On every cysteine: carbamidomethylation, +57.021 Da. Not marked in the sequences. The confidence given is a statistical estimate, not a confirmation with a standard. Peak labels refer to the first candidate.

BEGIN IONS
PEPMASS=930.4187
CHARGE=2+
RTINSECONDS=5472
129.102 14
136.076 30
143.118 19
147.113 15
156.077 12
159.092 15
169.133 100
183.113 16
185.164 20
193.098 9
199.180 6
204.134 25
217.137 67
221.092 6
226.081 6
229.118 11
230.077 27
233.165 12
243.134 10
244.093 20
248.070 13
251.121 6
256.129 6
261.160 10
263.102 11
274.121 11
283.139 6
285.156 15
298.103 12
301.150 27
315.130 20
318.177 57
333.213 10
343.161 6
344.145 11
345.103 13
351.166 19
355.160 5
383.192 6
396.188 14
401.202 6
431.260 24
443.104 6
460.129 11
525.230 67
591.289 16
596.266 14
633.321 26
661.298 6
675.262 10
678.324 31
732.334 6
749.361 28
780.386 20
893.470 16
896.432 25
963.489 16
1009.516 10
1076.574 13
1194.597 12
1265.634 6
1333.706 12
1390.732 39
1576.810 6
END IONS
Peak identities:
217.14 → a2
318.18 → y3
678.32 → y6
749.36 → y7
301.15 → y3-NH3
896.43 → y8
204.13 → y2
431.26 → y4
591.29 → y5
147.11 → y1
285.16 → internal ING
129.10 → y1-H2O
345.10 → internal DND
460.13 → internal DNDD
344.15 → internal DDL
1009.52 → y9
661.30 → y6-NH3
732.33 → y7-NH3
Possible sequences:
1) LMFDNDDLFASCINGK 98%
Modified residues: only the fixed ones; Formula: C80H122N20O27S2; Calculated mass: 1858.8230 Da; Backbone bonds with an ion: 9 of 15; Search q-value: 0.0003; Protein's organism: Saccharomyces cerevisiae; Neutral mass: 1858.823 Da; Residues the ladder does not order: L1-D7

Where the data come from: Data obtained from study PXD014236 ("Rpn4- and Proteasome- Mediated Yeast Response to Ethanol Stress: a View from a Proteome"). Sample source (organism): Saccharomyces cerevisiae. Conditions of this sample: medium: YPD. Digestion: trypsin. Measured on Q Exactive HF.